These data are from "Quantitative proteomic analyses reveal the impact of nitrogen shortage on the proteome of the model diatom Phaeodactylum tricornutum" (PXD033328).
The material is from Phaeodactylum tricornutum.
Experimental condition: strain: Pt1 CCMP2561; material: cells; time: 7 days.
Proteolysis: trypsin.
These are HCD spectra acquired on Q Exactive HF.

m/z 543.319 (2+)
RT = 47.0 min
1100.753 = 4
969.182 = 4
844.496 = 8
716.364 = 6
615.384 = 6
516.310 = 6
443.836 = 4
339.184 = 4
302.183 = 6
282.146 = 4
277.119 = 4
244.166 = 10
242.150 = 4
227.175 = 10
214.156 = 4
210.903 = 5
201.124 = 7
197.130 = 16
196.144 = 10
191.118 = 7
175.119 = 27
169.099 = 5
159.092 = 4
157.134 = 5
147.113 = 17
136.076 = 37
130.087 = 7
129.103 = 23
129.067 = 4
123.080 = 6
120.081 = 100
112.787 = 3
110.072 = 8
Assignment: QLASAVILDR
How sure: 90%
Modified residues: none; Molecular formula: C47H84N14O15; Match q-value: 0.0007; Species: Phaeodactylum tricornutum; Observed mass: 1084.623 Da; Residues whose order the peaks leave open: Q1-L2, A3-A5, I7-D9
What each peak is:
m/z 175.119: y1
m/z 516.310: y4
m/z 615.384: y5
m/z 844.496: y8
m/z 242.150: b2
m/z 214.156: a2